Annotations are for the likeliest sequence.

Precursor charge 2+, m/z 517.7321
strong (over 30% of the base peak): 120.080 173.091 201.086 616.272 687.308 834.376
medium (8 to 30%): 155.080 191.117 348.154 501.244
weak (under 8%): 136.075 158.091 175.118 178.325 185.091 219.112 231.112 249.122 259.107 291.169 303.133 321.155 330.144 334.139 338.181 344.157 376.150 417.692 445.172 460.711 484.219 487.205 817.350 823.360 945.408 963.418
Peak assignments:
834.38	y6
687.31	y5
173.09	a2
201.09	b2
616.27	y4
120.08	F immonium
501.24	y3
191.12	int. FA-CO
348.15	b3
417.69	y6²⁺
219.11	int. FA
175.12	y1
338.18	y2
136.08	Y immonium
334.14	int. FAD
945.41	y7-H2O
963.42	y7
321.16	y2-NH3
817.35	y6-NH3
330.14	b3-H2O
484.22	y3-NH3
344.16	y5²⁺
158.09	y1-NH3
Top hit: AEFADYYR
Confidence: 0.99
Lower-ranked matches: n/a
Formula: C48H63N11O15; Precursor error: -0.8 ppm; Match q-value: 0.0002; Measured neutral mass: 1033.450 Da

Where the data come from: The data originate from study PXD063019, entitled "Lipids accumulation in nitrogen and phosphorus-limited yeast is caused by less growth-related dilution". Species listed for the study: Yarrowia lipolytica and Rhodotorula toruloides. Sample conditions: strain: IFO0880; material: cells; method: label-free data-dependent acquisition, Orbitrap Fusion Lumos. Protease for the digest: trypsin. How were the ions fragmented? By HCD.